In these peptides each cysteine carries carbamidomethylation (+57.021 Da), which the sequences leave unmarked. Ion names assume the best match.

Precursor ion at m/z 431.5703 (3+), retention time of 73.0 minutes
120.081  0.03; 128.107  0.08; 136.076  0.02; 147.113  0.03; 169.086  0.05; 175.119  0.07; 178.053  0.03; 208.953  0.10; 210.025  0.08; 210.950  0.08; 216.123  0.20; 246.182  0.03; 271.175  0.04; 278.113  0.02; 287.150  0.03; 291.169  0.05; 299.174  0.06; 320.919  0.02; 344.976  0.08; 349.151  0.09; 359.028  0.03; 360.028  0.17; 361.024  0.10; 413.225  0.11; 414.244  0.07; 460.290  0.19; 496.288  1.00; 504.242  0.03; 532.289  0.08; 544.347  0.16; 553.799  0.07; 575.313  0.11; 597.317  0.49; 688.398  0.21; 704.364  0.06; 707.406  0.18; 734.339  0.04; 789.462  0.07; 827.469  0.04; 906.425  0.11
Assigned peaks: 175.12 = y(1) +R | 460.29 = y(4) +TAL | 575.31 = y(5) +D | 688.40 = y(6) +L | 496.29 = y(8)++ +FR | 553.80 = y(9)++ +D | 597.32 = y(10)++ +S | 271.18 = y(2)-NH3 | 827.47 = y(7)-NH3 | 414.24 = y(7)-NH3++ | 532.29 = internal DFRL | 120.08 = Imm-F
Assignment: VSDFRLDTALR
Probability: 99%
Could also be: none close
Formula: C56H93N17O18; Calculated monoisotopic mass: 1291.6884 Da; Bonds covered: 7 of 10; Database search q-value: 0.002; Source protein: Golgi apparatus protein 1 (CHLRE_01g005050v5, A8JFZ2); Position in protein: 291-301; Neutral mass: 1291.689 Da; Stretches of unproven order: F4-R5, T8-L10

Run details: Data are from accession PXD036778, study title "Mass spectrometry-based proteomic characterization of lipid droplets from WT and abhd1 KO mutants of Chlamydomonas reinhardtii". organism=Chlamydomonas reinhardtii. Sample conditions: material: isolated lipid droplets; treatment: nitrogen starvation; genotype: abhd1-1 knockout. The protein sample was treated with trypsin for digestion. Data acquired on Q Exactive HF.